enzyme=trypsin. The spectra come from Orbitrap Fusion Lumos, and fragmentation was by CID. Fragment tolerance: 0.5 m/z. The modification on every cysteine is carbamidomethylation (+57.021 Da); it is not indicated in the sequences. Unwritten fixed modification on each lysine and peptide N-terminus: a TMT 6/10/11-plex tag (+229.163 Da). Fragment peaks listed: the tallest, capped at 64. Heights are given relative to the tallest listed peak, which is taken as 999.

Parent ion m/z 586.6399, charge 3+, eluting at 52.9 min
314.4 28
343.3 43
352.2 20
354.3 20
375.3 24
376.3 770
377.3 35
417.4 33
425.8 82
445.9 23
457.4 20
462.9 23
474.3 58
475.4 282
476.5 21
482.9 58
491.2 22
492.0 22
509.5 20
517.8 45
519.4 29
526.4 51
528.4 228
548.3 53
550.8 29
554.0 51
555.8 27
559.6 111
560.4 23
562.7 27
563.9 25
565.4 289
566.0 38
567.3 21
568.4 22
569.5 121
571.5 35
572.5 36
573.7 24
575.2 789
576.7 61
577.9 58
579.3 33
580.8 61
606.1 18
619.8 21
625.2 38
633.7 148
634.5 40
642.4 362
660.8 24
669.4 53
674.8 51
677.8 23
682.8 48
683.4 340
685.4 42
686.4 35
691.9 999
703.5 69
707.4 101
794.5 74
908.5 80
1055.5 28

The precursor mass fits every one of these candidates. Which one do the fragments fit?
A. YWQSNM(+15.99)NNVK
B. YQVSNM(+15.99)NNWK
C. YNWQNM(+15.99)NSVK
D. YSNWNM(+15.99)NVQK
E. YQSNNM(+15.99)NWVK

A fits best. Count the b and y ions that match: 13 for A, 7 for B, 4 for C, 2 for D and 4 for E.

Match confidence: 99%
Fragment annotation: 376.3 y1, 475.4 y2, 703.5 y4, 425.8 y5^2, 482.9 y6^2, 526.4 y7^2, 683.4 y9^2, 579.3 b2, 707.4 b3, 794.5 b4, 908.5 b5, 1055.5 b6, 528.4 b6^2, 642.4 b8^2, 691.9 b9^2, 457.4 y2-18, 377.3 y1 iso1, 476.5 y2 iso1